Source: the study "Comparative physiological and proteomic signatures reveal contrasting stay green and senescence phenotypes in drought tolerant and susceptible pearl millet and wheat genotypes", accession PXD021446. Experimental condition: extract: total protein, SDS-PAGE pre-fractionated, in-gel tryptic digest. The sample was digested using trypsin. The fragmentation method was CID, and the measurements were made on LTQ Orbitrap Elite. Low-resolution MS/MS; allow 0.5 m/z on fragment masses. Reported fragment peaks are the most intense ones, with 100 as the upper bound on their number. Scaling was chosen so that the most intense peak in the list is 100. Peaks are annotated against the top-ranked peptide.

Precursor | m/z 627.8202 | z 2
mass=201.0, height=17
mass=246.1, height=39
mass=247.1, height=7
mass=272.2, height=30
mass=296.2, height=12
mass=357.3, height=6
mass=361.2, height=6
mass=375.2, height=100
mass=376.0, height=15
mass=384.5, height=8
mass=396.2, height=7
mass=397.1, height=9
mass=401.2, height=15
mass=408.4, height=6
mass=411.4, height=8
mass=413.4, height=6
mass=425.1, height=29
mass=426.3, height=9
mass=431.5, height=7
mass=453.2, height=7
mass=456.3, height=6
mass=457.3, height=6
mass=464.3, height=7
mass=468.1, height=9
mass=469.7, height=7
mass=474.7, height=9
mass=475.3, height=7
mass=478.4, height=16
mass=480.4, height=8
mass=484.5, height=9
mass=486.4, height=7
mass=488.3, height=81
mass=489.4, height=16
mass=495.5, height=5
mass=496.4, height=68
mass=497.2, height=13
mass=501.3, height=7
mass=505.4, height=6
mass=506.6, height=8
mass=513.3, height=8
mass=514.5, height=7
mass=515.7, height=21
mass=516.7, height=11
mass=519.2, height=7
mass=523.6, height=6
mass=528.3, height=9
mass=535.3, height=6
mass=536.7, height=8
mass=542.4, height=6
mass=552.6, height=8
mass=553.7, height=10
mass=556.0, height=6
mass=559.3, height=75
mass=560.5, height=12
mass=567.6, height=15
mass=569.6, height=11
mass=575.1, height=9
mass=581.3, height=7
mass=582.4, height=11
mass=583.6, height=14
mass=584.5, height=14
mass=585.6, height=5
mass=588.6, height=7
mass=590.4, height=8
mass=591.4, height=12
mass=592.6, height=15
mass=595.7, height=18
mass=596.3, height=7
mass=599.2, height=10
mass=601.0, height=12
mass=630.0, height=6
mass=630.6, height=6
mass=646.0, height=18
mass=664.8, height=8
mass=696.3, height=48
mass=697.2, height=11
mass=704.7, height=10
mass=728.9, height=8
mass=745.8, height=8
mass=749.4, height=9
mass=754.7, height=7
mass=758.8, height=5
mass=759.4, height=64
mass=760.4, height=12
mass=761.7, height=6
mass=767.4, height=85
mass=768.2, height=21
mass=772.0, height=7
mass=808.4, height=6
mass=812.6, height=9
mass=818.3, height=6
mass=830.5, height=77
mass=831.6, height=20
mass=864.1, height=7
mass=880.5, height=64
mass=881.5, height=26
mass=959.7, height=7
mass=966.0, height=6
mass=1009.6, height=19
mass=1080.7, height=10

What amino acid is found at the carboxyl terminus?
The residue is arginine (R).

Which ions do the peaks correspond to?
y2: 246.1
b3: 296.2
y3: 375.2
b4: 425.1
b4 isotope: 426.3
y9(2+): 480.4
y4: 488.3
y4 isotope: 489.4
b5: 496.4
y10(2+): 515.7
y5: 559.3
y5 isotope: 560.5
b7: 696.3
b7 isotope: 697.2
b8-H2O: 749.4
y7: 759.4
y7 isotope: 760.4
b8: 767.4
b8 isotope: 768.2
y8: 830.5
y8 isotope: 831.6
b9: 880.5
b9 isotope: 881.5
b10: 1009.6
b11: 1080.7

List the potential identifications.
[-17.0265]-QLAEAEAALEAR
Probability correct: 99%

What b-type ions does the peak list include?
b3, b4, b5, b7, b8, b9, b10 and b11.